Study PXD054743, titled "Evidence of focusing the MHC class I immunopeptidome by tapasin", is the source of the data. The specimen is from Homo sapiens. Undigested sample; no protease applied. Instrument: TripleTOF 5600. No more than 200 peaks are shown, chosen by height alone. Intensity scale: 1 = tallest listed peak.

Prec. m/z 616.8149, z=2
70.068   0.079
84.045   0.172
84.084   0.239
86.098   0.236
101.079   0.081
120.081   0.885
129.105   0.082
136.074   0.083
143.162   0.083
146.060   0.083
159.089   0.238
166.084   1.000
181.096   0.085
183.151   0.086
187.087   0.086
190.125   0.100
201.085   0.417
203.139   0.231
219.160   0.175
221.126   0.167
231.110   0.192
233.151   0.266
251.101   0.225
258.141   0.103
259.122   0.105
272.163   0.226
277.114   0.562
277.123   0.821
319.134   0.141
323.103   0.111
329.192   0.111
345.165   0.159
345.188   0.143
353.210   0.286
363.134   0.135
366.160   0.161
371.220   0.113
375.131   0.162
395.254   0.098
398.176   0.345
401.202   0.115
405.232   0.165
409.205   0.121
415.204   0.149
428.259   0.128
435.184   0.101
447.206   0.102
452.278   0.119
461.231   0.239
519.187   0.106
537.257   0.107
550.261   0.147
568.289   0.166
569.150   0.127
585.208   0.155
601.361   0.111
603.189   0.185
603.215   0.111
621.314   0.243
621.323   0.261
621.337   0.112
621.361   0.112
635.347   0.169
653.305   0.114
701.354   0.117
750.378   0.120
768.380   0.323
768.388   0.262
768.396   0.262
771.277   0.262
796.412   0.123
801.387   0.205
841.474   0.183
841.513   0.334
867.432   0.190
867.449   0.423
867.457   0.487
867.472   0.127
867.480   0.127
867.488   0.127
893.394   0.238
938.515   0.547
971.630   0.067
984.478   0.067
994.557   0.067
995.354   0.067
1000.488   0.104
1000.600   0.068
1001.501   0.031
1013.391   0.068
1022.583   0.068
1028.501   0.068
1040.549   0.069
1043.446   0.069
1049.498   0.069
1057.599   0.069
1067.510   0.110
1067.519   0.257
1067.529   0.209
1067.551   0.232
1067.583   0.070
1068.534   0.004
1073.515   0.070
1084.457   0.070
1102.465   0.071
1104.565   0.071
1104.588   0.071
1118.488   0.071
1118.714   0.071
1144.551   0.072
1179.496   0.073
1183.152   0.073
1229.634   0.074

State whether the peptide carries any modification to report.
None to report.

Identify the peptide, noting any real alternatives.
1. KEISYFVAEF 98%

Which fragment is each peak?
166.08 (y1), 366.16 (y3), 258.14 (b2), 621.32 (b5), 768.40 (b6), 867.46 (b7), 938.52 (b8), 1067.55 (b9), 277.11 (y2-H2O), 750.38 (b6-H2O), 461.23 (b8-NH3 2+), 84.05 (immonium E-H2O), 86.10 (immonium L/I), 120.08 (immonium F), 136.07 (immonium Y)